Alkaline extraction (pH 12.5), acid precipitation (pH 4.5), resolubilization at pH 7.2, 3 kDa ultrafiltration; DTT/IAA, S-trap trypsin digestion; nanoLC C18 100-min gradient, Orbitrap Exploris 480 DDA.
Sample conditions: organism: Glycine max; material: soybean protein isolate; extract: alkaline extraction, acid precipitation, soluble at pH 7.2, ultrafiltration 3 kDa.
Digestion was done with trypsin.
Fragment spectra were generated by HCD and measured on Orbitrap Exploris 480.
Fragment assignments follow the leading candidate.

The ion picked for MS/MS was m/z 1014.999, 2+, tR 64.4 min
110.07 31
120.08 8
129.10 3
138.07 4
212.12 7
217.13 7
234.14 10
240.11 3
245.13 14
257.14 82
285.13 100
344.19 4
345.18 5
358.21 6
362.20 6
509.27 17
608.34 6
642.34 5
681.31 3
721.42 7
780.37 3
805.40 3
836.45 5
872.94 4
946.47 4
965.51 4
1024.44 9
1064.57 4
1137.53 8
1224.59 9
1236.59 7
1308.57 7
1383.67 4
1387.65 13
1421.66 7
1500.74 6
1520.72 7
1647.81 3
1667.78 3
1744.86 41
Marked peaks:
  234.14 y2
  362.20 y3
  509.27 y4
  608.34 y5
  721.42 y6
  836.45 y7
  1064.57 y9
  1224.59 y10
  1387.65 y11
  1500.74 y12
  1647.81 y13
  1744.86 y14
  872.94 y14²⁺
  946.47 y15²⁺
  285.13 b2
  642.34 b5
  805.40 b6
  1308.57 b10
  1421.66 b11
  1520.72 b12
  1667.78 b13
  129.10 y1-H2O
  344.19 y3-H2O
  345.18 y3-NH3
  257.14 a2
  217.13 FP-CO internal
  245.13 FP internal
  358.21 PFI internal
  681.31 PFIYC[Carbamidomethyl] internal
  780.37 PFIYC[Carbamidomethyl]V internal
  110.07 Imm-H
  120.08 Imm-F
Assignment: HFPFIYC[Carbamidomethyl]VEDLVFQSK, 0.99
Formula: C97H137N21O25S; Share of listed intensity explained: 90%; Bond coverage: 13 of 15; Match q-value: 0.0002; Observed mass: 2027.983 Da; Order taken from the database: V8-E9, S15-K16